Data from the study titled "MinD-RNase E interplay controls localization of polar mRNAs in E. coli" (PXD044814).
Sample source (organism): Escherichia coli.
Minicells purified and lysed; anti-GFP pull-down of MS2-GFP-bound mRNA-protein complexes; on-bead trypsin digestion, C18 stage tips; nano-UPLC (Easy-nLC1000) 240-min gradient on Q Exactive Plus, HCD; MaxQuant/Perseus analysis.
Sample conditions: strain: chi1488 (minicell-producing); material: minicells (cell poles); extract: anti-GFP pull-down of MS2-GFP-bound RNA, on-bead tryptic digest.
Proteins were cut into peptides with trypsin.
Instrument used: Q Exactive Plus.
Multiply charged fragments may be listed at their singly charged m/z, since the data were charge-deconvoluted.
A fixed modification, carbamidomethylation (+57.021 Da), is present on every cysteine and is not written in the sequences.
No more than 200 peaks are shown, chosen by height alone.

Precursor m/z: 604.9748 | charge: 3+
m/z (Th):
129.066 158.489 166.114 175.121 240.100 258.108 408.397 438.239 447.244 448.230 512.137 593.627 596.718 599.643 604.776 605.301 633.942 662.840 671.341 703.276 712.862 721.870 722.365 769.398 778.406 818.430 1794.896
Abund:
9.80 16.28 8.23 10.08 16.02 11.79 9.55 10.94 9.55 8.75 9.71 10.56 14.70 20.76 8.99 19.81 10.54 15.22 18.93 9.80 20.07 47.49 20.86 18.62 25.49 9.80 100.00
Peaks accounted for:
mz,ion
166.114,y(2)(2+)
175.121,y(1)
240.100,b(2)-18
258.108,b(2)
438.239,y(7)-18(2+)
447.244,y(7)(2+)
671.341,y(11)(2+)
712.862,y(12)-18(2+)
721.870,y(12)(2+)
722.365,y(12)(2+) 13C
769.398,y(13)-18(2+)
778.406,y(13)(2+)
Interpretation: EQITYVADRPGHDRR 0.90
Modifications: none | Calculated monoisotopic mass: 1811.9027 Da | Intensity explained: 44% | Protein match: dTDP-glucose 4,6-dehydratase 1 (rfbB, P37759) | Position in protein: 289-303 | Protein's organism: Escherichia coli | Neutral mass: 1811.903 Da